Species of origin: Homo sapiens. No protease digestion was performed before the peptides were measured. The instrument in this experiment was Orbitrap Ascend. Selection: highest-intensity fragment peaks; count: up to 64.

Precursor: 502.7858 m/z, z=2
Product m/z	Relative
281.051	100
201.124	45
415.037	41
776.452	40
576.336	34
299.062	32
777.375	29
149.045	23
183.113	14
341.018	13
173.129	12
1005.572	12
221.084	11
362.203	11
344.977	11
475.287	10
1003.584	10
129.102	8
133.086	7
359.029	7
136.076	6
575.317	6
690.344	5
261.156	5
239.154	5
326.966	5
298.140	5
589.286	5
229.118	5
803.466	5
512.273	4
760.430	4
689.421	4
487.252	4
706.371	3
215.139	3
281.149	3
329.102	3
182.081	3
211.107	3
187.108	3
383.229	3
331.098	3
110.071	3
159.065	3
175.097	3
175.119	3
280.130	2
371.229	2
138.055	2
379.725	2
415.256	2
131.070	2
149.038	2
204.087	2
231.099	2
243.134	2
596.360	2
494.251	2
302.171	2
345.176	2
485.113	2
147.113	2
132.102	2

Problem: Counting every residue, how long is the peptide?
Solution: A total of 9 residues.

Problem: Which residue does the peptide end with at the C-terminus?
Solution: Lysine, written K.

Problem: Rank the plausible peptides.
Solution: EVSLTLTNK (very high)

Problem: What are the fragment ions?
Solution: y1-H2O = 129.102, y1 = 147.113, a2 = 201.124, b2-H2O = 211.107, b2 = 229.118, y2 = 261.156, b3-H2O = 298.140, internal SLT = 302.171, y3-NH3 = 345.176, y3 = 362.203, y7-H2O^2 = 379.725, internal SLTL = 415.256, y4 = 475.287, b5-H2O = 512.273, y5 = 576.336, y6 = 689.421, y7 = 776.452

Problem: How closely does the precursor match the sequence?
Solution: A theoretical m/z of 502.7848 puts the error at +2.1 ppm.

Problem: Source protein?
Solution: Ras GTPase-activating-like protein IQGAP1 (IQGAP1, P46940), residues 1360 to 1368 (other genes whose proteins hold it: 1).

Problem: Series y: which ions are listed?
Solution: y1, y2, y3, y4, y5, y6 and y7.